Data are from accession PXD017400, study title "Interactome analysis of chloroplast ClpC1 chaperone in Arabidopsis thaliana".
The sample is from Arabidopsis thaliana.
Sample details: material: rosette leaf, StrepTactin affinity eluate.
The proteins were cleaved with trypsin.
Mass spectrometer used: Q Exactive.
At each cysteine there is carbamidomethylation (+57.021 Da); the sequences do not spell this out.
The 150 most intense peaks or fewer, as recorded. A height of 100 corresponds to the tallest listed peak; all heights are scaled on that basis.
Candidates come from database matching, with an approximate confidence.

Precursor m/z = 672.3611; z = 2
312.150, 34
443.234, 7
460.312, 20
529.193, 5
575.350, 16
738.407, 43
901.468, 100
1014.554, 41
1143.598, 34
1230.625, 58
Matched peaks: 460.31 y4, 738.41 y6 +YD, 901.47 y7 +Y, 1014.55 y8 +I, 1143.60 y9 +E, 1230.63 y10 +S, 529.19 internal YYDS
Match: LSEIYYDSLLK
Certainty: almost certain, 99%
Alternative assignments: n/a
Molecular formula: C63H98N12O20; Mass error: +4.2 ppm; Share of listed intensity explained: 84%; Backbone bonds with an ion: 6 of 10; Precursor neutral mass: 1342.708 Da